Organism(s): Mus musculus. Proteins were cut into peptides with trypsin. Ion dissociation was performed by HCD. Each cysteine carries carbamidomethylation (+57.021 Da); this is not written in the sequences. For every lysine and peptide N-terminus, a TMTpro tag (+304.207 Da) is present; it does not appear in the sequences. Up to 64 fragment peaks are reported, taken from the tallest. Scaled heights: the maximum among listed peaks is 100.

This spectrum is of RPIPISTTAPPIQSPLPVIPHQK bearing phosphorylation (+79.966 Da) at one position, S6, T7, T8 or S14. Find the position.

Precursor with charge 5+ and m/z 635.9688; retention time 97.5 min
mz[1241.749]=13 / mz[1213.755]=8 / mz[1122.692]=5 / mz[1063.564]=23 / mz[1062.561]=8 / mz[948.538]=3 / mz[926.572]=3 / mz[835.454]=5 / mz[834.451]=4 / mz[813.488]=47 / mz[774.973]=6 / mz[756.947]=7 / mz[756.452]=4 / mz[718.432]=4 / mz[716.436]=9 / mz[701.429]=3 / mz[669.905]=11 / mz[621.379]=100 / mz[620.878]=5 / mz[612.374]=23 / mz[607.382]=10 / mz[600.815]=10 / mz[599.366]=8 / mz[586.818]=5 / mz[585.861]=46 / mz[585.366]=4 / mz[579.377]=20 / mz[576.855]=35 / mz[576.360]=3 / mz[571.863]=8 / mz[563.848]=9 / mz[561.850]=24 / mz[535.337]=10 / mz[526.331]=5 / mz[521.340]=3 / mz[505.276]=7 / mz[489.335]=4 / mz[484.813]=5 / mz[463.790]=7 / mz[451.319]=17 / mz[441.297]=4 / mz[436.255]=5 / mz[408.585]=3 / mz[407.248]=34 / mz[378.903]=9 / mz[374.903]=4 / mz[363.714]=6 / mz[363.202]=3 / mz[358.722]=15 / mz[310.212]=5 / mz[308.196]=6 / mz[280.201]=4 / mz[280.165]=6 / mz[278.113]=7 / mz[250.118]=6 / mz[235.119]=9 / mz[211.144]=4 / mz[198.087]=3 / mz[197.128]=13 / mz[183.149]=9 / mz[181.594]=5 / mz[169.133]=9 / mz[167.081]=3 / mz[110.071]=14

What is seen for b8 2+ at 585.861, b9 2+ at 621.379 and b9 at 1241.749 fits S14 and does not fit T8. b8 2+ at 585.861, b9 2+ at 621.379 and b9 at 1241.749 will fit S14 but will not fit T7. Compatible with b8 2+ at 585.861, b9 2+ at 621.379 and b9 at 1241.749: S14. Not compatible: S6. S14 is the site: RPIPISTTAPPIQS[+79.9663]PLPVIPHQK.

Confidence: very strong
Ion assignments: y1 (451.319) | y2 (579.377) | y3 (716.436) | y3 2+ (358.722) | y4 (813.488) | y4 2+ (407.248) | y5 (926.572) | y5 2+ (463.790) | y7 (1122.692) | y7 2+ (561.850) | y7 3+ (374.903) | b5 2+ (441.297) | b6 2+ (484.813) | b7 2+ (535.337) | b8 2+ (585.861) | b9 (1241.749) | b9 2+ (621.379) | b10 2+ (669.905) | b11 2+ (718.432) | b12 2+ (774.973) | y10-H3PO4 2+ (701.429) | b7-H2O 2+ (526.331) | b8-H2O 2+ (576.855) | b9-H2O 2+ (612.374) | a9 (1213.755) | internal-PV-CO (169.133) | internal-PI-CO (183.149) | internal-PV (197.128) | internal-PI (211.144) | internal-PH (235.119) | internal-PIP (308.196) | internal-LPV (310.212) | internal-PPIQ (436.255) | imm. H (110.071)